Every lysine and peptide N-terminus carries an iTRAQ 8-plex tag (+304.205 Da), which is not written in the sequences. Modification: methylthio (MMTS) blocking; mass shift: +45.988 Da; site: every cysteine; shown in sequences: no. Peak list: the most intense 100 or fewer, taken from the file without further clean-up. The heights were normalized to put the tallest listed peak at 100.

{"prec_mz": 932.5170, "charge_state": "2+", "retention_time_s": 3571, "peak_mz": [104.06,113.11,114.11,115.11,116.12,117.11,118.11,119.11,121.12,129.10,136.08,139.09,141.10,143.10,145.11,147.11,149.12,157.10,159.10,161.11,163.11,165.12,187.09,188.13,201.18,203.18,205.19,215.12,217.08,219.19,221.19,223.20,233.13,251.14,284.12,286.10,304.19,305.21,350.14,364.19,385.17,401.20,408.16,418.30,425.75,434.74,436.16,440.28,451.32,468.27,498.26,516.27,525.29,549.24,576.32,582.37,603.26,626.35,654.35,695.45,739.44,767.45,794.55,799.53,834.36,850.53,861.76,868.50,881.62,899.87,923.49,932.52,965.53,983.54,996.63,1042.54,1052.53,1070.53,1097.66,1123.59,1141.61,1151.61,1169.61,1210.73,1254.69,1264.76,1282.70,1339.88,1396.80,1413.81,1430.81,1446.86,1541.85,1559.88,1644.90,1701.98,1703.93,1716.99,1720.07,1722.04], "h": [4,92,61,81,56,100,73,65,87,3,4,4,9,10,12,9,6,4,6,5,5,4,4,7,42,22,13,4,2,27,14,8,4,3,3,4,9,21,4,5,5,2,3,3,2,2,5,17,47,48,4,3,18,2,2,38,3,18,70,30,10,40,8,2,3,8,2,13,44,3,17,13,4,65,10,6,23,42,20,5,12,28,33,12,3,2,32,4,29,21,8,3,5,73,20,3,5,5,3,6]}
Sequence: YGEITDSVIMK, probability 99%
Modified residues: only the fixed ones
Molecular formula: C69[13C]14H138N18[15N]2O25S
Calculated monoisotopic mass: 1863.0273 Da
Bonds covered: 10 of 10
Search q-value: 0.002
Residues the ladder does not order: none
Peak identities:
104.06	immonium M
136.08	immonium Y
440.28	a1+
451.32	y1+
468.27	b1+
525.29	b2+
549.24	y7++
582.37	y2+
626.35	a3+
654.35	b3+
695.45	y3+
739.44	a4+
767.45	b4+
794.55	y4+
850.53	b5-H2O+
868.50	b5+
881.62	y5+
923.49	precursor-H2O++
965.53	b6-H2O+
983.54	b6+
996.63	y6+
1042.54	a7+
1052.53	b7-H2O+
1070.53	b7+
1097.66	y7+
1141.61	a8+
1151.61	b8-H2O+
1169.61	b8+
1210.73	y8+
1254.69	a9+
1264.76	b9-H2O+
1282.70	b9+
1339.88	y9+
1396.80	y10+
1413.81	b10+

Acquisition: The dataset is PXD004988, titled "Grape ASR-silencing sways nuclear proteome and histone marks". Sampled organism(s): Vitis vinifera. Experimental condition: strain: 41B embryogenic cell line; material: nuclei of embryogenic suspension cells; medium: half-strength MS medium with glycerol, maltose and naphthoxyacetic acid; extract: NaCl fraction (nucleosolic proteins); itraq mix: wild type (4 channels) and VvMSA-RNAi (4 channels). The proteins underwent trypsin digestion. Spectrometer: LTQ Orbitrap Velos. Fragment masses are of low resolution, good to about 0.5 m/z.